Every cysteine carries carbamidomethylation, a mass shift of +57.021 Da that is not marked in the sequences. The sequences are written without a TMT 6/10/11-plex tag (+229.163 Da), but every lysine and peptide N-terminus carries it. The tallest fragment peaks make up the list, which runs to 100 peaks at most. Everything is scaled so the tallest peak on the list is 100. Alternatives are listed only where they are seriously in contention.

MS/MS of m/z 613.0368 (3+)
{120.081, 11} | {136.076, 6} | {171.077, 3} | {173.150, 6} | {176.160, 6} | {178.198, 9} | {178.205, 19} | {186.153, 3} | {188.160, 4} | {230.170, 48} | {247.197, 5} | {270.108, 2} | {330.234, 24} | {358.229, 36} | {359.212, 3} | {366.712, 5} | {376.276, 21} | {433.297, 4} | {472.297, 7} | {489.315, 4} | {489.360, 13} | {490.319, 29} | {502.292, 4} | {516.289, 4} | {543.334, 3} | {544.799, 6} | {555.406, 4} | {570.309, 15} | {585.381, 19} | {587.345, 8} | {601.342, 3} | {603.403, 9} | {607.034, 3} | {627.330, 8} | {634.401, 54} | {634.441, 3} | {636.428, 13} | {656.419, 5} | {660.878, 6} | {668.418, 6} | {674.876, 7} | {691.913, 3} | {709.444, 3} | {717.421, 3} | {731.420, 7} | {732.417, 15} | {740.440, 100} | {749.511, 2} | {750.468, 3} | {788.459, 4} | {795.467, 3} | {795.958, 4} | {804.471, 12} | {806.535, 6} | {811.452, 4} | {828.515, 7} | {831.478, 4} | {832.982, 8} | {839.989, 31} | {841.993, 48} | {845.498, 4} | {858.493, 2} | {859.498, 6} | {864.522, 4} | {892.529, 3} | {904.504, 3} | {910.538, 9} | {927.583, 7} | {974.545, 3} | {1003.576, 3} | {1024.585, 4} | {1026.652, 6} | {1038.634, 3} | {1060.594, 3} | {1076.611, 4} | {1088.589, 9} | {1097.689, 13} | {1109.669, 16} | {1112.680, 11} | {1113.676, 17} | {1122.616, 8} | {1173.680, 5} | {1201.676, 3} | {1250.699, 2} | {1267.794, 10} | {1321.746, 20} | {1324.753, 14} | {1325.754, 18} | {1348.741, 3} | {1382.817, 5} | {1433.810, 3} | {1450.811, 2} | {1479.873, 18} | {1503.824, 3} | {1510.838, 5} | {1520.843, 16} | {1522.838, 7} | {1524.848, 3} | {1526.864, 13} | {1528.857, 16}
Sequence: no peptide assigned

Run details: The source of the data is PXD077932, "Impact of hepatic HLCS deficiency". The sample was prepared from Mus musculus. Conditions of this sample: run type: fraction series; material: liver; genotype: Hlcs floxed; time: 24 h fasted; tmt mix: eGFP-injected control and iCre-injected Hlcs liver knockout; fraction: 12. Protease for the digest: trypsin. The measurements used Orbitrap Fusion Lumos as the mass spectrometer and HCD for fragmentation.